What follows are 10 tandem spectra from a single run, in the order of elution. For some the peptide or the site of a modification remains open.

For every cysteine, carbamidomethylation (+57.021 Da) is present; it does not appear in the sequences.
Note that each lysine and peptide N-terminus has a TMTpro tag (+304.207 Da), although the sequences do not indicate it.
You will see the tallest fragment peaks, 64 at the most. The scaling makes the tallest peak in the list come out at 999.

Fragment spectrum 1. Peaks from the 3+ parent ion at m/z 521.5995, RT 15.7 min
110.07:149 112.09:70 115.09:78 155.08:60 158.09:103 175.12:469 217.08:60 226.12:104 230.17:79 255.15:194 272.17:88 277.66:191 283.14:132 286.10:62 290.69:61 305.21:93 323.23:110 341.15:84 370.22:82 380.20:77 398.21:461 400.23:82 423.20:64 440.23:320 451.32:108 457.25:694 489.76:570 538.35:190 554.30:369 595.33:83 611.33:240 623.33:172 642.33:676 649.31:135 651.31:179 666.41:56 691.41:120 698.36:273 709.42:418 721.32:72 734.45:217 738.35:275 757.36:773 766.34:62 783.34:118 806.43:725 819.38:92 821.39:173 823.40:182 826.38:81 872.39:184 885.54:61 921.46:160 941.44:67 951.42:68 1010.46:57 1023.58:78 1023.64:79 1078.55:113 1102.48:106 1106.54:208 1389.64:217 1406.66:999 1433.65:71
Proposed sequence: no peptide assigned

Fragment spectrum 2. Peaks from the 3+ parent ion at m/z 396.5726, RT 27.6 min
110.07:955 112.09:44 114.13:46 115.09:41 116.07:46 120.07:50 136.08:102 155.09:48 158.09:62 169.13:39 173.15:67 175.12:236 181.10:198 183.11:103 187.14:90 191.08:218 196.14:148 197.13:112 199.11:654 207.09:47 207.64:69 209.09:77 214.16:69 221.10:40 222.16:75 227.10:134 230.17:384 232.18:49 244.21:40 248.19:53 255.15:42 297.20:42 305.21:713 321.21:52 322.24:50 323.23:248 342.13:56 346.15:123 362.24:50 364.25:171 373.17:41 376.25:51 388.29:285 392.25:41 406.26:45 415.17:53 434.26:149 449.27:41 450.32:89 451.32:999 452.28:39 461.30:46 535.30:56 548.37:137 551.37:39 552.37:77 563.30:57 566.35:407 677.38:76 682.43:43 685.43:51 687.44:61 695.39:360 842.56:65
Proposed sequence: unidentified

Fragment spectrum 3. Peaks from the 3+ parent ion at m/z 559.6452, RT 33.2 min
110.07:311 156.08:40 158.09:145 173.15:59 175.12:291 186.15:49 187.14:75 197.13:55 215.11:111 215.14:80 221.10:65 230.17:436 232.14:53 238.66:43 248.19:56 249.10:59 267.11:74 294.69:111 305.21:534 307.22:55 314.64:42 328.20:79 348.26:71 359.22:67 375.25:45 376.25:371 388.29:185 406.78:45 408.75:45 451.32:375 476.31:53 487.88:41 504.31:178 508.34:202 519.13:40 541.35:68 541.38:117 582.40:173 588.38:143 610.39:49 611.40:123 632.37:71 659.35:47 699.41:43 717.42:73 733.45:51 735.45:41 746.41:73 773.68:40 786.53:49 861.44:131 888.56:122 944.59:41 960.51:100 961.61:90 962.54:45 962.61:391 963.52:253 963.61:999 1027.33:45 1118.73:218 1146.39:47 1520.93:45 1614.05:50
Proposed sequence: unidentified

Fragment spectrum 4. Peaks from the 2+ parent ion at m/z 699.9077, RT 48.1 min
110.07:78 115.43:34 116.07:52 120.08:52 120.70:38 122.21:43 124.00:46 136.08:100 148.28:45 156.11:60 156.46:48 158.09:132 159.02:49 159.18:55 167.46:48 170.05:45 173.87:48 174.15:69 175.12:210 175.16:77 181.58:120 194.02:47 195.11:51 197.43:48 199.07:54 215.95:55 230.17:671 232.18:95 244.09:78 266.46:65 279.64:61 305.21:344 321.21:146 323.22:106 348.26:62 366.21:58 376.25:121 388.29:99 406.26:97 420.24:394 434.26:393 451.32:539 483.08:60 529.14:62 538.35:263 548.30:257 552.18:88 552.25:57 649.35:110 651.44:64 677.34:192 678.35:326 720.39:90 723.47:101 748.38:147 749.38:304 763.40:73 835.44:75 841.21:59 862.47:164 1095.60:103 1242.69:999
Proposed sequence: ENEALSK [moderate]
Marked peaks: 451.32: y1; 538.35: y2; 651.44: y3; 434.26: b1; 548.30: b2; 677.34: b3; 748.38: b4; 406.26: a1; 649.35: a3; 720.39: a4; 305.21: cleaved tag

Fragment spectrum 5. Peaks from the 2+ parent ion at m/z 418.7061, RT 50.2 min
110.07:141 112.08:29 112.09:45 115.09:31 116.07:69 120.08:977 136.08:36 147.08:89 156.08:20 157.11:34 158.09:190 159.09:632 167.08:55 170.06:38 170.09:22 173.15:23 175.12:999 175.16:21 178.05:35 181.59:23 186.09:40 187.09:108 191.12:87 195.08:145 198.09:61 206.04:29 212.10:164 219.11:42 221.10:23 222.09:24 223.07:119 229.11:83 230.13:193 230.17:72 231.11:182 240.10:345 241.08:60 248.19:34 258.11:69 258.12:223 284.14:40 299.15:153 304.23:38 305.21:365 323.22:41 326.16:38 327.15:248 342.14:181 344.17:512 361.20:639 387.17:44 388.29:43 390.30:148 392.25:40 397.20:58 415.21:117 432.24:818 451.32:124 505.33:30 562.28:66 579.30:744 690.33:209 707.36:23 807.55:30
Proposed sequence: not identified

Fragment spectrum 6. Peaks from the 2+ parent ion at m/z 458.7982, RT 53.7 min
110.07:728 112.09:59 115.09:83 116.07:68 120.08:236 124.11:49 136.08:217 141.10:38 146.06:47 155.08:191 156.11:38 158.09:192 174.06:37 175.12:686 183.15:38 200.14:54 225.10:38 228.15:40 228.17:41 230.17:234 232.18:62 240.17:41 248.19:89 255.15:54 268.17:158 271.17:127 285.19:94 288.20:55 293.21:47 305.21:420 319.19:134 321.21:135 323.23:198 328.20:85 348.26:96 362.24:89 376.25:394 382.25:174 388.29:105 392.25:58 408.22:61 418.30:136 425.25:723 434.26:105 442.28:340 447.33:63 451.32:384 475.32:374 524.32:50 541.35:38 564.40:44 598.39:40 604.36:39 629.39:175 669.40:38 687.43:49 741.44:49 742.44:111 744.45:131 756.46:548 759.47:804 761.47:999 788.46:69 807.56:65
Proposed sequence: no reliable match

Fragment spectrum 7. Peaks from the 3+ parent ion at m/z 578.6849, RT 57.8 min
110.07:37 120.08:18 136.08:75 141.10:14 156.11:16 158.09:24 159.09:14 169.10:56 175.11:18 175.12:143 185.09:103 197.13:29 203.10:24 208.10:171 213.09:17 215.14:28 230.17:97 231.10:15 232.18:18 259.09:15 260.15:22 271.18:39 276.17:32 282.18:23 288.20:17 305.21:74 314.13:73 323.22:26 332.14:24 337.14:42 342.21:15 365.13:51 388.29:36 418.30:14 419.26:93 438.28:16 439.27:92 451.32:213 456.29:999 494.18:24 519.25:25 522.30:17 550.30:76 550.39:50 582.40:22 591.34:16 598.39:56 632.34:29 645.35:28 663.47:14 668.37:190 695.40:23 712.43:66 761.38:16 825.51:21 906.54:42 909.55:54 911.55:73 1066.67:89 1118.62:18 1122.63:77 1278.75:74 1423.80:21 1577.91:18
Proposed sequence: KTLDPDPAIR [moderate]
Marked peaks: 175.12: y1; 288.20: y2; 456.29: y4; 668.37: y6; 1066.67: b4; 1278.75: b6; 158.09: y1-NH3; 271.18: y2-NH3; 342.21: y3-NH3; 438.28: y4-H2O; 439.27: y4-NH3; 141.10: internal PA-CO; 169.10: internal PA; 185.09: internal DP-CO; 197.13: internal TL-H2O; 213.09: internal DP; 215.14: internal TL; 282.18: internal PAI; 305.21: cleaved tag

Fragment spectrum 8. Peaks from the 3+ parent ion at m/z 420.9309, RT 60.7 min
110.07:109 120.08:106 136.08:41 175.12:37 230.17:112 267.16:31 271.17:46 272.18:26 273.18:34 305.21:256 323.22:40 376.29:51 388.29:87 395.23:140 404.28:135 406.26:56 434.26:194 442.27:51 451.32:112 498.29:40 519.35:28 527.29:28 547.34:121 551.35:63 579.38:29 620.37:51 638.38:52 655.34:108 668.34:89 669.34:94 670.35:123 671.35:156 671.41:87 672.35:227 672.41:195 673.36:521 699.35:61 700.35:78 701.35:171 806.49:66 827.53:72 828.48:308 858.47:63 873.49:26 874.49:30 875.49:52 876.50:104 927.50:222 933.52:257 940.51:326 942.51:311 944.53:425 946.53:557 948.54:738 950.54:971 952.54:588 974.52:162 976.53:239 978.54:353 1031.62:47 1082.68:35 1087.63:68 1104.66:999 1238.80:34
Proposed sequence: no confident match

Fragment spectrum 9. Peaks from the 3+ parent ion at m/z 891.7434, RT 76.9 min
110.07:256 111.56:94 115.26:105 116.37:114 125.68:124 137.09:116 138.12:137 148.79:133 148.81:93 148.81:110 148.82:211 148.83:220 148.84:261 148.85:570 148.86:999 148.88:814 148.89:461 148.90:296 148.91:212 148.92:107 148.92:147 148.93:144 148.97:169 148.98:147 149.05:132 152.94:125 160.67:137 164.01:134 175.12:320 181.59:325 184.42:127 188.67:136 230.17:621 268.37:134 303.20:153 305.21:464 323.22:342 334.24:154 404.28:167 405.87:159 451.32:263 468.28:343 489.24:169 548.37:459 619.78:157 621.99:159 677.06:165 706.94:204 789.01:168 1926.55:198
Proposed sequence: unknown

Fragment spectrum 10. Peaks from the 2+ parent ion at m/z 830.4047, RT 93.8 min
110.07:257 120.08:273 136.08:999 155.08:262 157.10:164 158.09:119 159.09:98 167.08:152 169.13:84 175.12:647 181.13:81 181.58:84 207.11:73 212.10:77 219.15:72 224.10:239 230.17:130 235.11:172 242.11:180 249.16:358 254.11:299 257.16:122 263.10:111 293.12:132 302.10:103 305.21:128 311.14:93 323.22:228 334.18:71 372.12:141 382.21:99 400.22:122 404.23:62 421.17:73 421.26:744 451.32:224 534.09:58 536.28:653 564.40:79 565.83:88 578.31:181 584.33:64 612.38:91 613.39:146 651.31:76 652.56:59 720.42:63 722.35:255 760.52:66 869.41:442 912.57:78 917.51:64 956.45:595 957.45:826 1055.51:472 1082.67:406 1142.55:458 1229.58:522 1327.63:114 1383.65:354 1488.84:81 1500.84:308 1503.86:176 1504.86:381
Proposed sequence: none found

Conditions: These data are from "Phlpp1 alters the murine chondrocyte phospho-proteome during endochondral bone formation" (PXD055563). The biological material was derived from Mus musculus. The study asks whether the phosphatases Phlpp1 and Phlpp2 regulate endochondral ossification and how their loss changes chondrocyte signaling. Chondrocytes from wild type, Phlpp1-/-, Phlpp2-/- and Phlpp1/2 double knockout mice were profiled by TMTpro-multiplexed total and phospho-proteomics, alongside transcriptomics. The sample: material: chondrocytes; extract: total protein (unenriched); fraction: 08. Enzymatic digestion was performed using trypsin. The measurements were made on Orbitrap Fusion Lumos.